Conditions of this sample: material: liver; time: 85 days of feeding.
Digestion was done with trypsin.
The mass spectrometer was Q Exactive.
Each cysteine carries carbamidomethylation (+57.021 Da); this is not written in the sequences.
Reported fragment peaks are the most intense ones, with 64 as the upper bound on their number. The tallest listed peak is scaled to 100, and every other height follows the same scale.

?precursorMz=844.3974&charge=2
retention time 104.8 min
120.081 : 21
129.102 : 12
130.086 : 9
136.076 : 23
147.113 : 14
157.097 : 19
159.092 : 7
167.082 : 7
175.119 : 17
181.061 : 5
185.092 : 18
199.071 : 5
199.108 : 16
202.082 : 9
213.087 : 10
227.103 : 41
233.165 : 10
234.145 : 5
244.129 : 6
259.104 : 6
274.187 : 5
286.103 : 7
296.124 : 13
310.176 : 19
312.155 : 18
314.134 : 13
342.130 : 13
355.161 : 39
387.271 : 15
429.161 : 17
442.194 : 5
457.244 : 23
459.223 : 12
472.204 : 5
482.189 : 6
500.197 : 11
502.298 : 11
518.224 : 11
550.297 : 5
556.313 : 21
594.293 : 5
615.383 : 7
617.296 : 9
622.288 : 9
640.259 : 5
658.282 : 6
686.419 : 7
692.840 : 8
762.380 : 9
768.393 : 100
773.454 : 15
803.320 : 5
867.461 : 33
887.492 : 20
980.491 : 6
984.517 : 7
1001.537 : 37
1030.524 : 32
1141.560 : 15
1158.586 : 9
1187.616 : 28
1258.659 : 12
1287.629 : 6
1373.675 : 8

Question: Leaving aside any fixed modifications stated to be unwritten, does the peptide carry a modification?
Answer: No, there is none to report.

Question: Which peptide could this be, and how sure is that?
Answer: ESSPEQYVPDVFYK, probability 99%

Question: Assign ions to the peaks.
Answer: 768.393 -> y_6 | 355.161 -> int(PEQ) | 867.461 -> y_7 | 1030.524 -> y_8 | 457.244 -> y_3 | 136.076 -> imm. Y | 120.081 -> imm. F | 556.313 -> y_4 | 310.176 -> y_2 | 312.155 -> int(VPD) | 1141.560 -> y_9-17 | 147.113 -> y_1 | 296.124 -> int(SPE-18) | 314.134 -> int(SPE) | 459.223 -> int(PDVF) | 129.102 -> y_1-18 | 518.224 -> int(PEQY) | 1158.586 -> y_9 | 617.296 -> int(PEQYV) | 130.086 -> y_1-17 | 622.288 -> int(PDVFY) | 692.840 -> y_11^2 | 286.103 -> b_3-18 | 1287.629 -> y_10 | 803.320 -> b_7-18 | 640.259 -> b_6-18 | 442.194 -> int(SPEQ) | 199.071 -> b_2-18